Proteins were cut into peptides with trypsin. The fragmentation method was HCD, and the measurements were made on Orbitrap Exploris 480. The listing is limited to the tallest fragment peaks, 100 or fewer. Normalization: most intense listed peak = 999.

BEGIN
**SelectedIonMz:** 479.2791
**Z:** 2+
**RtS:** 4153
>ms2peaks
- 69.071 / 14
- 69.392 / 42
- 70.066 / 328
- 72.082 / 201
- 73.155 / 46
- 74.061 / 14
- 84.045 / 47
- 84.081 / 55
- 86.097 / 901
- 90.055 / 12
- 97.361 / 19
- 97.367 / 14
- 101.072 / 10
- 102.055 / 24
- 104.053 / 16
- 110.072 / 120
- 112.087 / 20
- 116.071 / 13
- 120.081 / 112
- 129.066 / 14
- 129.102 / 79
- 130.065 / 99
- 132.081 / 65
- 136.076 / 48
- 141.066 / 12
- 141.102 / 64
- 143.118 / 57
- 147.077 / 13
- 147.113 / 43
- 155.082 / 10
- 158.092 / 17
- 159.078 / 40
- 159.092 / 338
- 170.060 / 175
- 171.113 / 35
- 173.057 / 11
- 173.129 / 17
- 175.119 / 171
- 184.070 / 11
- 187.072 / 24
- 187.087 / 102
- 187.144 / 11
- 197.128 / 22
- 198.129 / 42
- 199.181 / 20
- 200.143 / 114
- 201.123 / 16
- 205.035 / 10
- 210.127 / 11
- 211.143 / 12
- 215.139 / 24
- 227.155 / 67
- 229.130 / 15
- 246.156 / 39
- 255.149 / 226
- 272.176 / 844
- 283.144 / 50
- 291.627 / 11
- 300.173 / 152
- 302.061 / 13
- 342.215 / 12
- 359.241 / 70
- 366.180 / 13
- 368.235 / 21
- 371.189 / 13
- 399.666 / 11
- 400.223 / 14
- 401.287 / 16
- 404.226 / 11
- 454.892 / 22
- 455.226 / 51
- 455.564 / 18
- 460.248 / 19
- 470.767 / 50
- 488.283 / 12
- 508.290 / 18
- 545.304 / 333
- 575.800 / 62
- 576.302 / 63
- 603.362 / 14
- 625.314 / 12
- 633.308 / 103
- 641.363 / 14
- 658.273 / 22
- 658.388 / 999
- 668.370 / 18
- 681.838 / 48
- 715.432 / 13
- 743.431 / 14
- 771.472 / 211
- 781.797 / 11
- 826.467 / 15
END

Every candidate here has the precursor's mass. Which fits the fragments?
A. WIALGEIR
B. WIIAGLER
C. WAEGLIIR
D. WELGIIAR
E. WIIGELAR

E (WIIGELAR).

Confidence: 99%
Assigned peaks: 658.39: y(6), 86.10: imm(L/I), 272.18: a(2), 159.09: imm(W), 545.30: y(5), 771.47: y(7), 175.12: y(1), 300.17: b(2), 359.24: y(3), 143.12: internal-IG-CO, 470.77: prec-NH3++, 84.05: imm(E-H2O), 159.08: internal-GE-CO, 246.16: y(2), 171.11: internal-IG, 102.06: imm(E), 187.07: internal-GE, 112.09: imm(R-NH3), 158.09: y(1)-NH3, 229.13: y(2)-NH3, 641.36: y(6)-NH3, 342.22: y(3)-NH3, 488.28: y(4)